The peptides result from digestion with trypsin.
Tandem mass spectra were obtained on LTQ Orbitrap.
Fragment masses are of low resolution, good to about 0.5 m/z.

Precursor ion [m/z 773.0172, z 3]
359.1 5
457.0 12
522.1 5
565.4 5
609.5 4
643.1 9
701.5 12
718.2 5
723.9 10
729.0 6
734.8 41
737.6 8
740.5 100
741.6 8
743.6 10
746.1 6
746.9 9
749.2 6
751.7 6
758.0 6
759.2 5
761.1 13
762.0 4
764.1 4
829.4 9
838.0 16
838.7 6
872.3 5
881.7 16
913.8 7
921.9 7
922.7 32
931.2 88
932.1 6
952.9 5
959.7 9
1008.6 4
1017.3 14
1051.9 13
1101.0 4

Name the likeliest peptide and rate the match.
#1 QRDLYRPLSSDDLDSVGDS[Phospho]V [95%]

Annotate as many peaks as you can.
740.5 is parent-H3PO4 3+ | 931.2 is b16 2+ | 838.0 is b14 2+ | 881.7 is b15 2+ | 1017.3 is b18 2+ or y18 2+ | 1051.9 is b19-H3PO4 2+ | 457.0 is y4 | 701.5 is b19-H3PO4 3+ | 723.9 is b12 2+ | 643.1 is y6 | 959.7 is b17 2+ or y17 2+ | 921.9 is b16-H2O 2+ | 758.0 is y7 | 872.3 is b15-H2O 2+ | 565.4 is b9 2+ | 359.1 is y4-H3PO4

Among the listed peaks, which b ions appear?
b9, b12, b14, b15 and b16.